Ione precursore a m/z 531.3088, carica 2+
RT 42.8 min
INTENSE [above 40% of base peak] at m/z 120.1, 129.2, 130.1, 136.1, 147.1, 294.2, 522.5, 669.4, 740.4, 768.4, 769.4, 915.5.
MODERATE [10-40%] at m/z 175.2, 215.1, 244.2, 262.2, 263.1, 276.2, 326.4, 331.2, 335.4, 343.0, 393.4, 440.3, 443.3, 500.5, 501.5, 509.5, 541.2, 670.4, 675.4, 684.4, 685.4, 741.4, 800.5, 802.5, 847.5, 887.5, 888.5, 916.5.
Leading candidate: [Acetyl]-RLQTQVFK
Assignment confidence: 0.45
Next best: other [0.55]
Annotated peaks: 120.1 imm(F); 129.2 y1-H2O; 147.1 y1; 276.2 y2-H2O; 294.2 y2; 335.4 b5++; 393.4 y3; 440.3 b3; 522.5 p-H2O++; 541.2 b4; 669.4 b5; 670.4 b5 isotope; 768.4 b6; 769.4 b6 isotope; 915.5 b7; 916.5 b7 isotope

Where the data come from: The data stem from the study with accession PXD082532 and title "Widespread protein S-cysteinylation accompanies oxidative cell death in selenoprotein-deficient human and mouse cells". Species in the dataset: Homo sapiens and Mus musculus. Recorded for this sample: extract: in-gel tryptic digest. Enzyme used for proteolysis: trypsin. How were the spectra acquired? On Orbitrap Fusion Lumos, using HCD. The fragment scans are low resolution (about ±0.5 m/z).